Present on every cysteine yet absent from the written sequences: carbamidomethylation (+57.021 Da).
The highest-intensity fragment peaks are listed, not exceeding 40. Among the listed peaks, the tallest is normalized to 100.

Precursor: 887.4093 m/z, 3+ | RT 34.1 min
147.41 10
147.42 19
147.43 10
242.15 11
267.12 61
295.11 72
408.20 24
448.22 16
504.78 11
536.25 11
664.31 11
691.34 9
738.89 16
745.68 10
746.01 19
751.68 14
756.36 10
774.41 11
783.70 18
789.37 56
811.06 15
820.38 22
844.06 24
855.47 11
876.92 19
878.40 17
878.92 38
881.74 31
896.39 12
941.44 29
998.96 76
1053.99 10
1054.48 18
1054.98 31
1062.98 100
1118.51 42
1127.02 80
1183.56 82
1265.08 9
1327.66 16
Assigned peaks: y9 2+ = 504.78 | y12 2+ = 691.34 | y14 2+ = 820.38 | y15 2+ = 876.92 | y16 2+ = 941.44 | y17 2+ = 998.96 | y18 2+ = 1062.98 | y19 2+ = 1127.02 | y19 3+ = 751.68 | y20 2+ = 1183.56 | y20 3+ = 789.37 | y21 2+ = 1265.08 | b2 = 295.11 | b3 = 408.20 | b4 = 536.25 | b5 = 664.31 | y18-H2O 2+ = 1053.99 | y18-NH3 2+ = 1054.48 | y19-NH3 2+ = 1118.51 | a2 = 267.12 | prec-NH3 3+ = 881.74 | internal-LQ = 242.15 | y18-NH3 2+ isotope = 1054.98
Matches: {"MYLQQDELEEEEDERGPTPPVR": "90%"}
Modifications: none
Error: -0.4 ppm
Explained intensity: 75%

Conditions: Conditions of this sample: run type: standard. The fragments were produced by HCD. Sample: chemically synthesised peptides.